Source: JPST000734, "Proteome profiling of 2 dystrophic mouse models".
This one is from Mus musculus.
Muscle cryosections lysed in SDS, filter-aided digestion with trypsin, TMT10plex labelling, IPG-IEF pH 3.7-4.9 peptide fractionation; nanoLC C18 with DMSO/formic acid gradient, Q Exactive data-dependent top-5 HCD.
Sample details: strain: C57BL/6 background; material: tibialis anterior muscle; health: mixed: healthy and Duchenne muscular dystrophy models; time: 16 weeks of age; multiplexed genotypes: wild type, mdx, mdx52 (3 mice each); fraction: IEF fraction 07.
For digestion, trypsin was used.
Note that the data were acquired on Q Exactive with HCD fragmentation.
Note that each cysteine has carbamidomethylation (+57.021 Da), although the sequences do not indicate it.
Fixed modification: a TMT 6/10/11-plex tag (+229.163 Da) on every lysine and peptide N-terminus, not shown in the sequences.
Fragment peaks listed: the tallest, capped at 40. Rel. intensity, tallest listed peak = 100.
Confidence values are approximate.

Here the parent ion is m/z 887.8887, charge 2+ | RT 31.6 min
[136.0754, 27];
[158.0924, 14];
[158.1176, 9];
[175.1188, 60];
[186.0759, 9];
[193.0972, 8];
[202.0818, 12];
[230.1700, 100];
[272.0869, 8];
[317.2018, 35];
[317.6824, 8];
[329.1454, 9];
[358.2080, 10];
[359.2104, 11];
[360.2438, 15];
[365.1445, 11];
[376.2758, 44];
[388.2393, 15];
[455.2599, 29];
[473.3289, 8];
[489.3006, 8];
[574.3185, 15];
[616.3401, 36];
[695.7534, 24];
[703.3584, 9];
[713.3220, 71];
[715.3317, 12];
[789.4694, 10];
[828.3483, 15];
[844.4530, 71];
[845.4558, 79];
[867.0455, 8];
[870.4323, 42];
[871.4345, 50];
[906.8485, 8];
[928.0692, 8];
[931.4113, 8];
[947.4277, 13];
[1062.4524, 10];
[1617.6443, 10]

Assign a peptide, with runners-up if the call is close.
SAWEEDDSGYGSSR
How sure: 99%

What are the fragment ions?
136.0754 = immonium Y, 158.0924 = y_1-NH3+, 175.1188 = y_1+, 230.1700 = cleaved tag, 317.2018 = b_1+, 360.2438 = a_2+, 365.1445 = internal SGYG, 388.2393 = b_2+, 574.3185 = b_3+, 703.3584 = b_4+, 713.3220 = y_7+, 828.3483 = y_8+, 947.4277 = b_6+, 1062.4524 = b_7+

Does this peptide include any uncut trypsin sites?
No missed sites.

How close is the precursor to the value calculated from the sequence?
The m/z should be 887.8895 in theory, so the error is -0.9 ppm.